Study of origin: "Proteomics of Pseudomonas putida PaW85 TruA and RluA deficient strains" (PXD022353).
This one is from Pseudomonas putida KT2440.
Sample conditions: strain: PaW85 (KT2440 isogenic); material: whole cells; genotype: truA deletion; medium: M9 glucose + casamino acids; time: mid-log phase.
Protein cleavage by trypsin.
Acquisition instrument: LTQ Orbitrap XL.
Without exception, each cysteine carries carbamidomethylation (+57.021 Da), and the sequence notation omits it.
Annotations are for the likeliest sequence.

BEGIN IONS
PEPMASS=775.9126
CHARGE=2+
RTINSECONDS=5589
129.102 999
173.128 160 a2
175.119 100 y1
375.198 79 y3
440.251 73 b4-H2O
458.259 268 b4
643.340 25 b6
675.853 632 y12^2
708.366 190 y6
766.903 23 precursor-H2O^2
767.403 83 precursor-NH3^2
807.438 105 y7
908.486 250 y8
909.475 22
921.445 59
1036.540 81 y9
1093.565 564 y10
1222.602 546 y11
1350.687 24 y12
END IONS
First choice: SLKEGQTVSFVAER 99%
Modifications: none; Chemical formula: C67H111N19O23; Theoretical neutral mass: 1549.8100 Da; Mass error: +0.4 ppm; Intensity explained: 75%; Source protein: Nucleic acid cold-shock chaperone (cspA-II, Q88K29); Organism: Pseudomonas putida; Order taken from the database: S1-L2, S9-V11, A12-E13